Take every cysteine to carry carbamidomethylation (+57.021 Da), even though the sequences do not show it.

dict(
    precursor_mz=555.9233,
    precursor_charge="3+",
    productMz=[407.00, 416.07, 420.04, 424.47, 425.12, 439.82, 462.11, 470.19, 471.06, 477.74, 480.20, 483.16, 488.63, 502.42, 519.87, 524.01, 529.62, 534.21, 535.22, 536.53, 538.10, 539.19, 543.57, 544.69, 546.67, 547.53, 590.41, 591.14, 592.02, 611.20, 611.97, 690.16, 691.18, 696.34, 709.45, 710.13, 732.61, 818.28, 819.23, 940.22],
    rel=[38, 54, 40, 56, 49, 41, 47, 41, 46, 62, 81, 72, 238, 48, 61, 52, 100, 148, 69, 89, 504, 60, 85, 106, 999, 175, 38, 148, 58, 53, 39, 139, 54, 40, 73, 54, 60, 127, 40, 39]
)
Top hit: SNQHM(ox)YAQVIDDTK
Match probability: 90%
Other candidates: none found
Mods: oxidation on M5
Elemental formula: C69H108N20O26S
Theoretical neutral mass: 1664.7464 Da
Share of listed intensity explained: 34%
Bonds covered: 3 of 13
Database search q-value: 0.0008
Source protein: Large ribosomal subunit protein uL18c (KP509_13G022200, A0A8T2TE13)
Protein positions: 82-95
Species: Ceratopteris richardii
Stretches of unproven order: S1-A7, I10-K14
Fragment assignments: b7++ (424.47), b8++ (488.63), b9-NH3++ or b9-H2O++ (529.62), b9++ (538.10), y5+ (591.14), y5+ 13C (592.02), y6+ (690.16), y6+ 13C (691.18), y7+ (818.28), y7+ 13C (819.23)

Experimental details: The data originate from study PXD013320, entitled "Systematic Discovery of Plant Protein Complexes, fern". Sample source (organism): Ceratopteris richardii. Recorded for this sample: run type: fraction series; material: frond extract; extract: native extract, size exclusion chromatography. Digested with trypsin. Acquired on Orbitrap Fusion. Fragments were measured at unit resolution, so match them within 0.5 m/z.